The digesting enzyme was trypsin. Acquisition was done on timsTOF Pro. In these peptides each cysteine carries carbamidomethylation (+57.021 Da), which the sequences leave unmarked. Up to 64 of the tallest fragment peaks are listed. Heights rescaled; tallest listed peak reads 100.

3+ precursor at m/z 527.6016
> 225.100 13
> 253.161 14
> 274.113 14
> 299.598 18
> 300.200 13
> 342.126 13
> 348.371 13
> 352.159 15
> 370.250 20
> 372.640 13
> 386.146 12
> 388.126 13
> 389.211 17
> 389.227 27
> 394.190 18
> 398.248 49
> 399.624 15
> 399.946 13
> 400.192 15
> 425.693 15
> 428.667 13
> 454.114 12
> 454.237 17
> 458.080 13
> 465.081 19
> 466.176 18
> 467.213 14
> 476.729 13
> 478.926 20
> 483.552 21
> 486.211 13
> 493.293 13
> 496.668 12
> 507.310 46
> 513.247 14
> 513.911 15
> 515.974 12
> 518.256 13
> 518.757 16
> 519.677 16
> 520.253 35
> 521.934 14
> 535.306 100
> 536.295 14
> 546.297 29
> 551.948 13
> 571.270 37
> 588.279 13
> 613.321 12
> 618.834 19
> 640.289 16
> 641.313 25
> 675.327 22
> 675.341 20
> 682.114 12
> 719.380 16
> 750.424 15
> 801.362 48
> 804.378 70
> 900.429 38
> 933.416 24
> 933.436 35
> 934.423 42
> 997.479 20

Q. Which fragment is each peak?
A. 546.297 y(4) | 675.341 y(5) | 804.378 y(6) | 933.436 y(7) | 467.213 y(7)++ | 398.248 b(3) | 535.306 b(4) | 389.227 b(6)++ | 518.256 b(8)++ | 253.161 b(2)-NH3 | 370.250 a(3) | 507.310 a(4) | 521.934 p-NH3+++ | 518.757 b(8)++ isotope

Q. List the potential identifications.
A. {"RLQHLEEENKER": "99%"}

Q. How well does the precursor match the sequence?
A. Theoretical m/z = 527.6095, thus error = -15.0 ppm.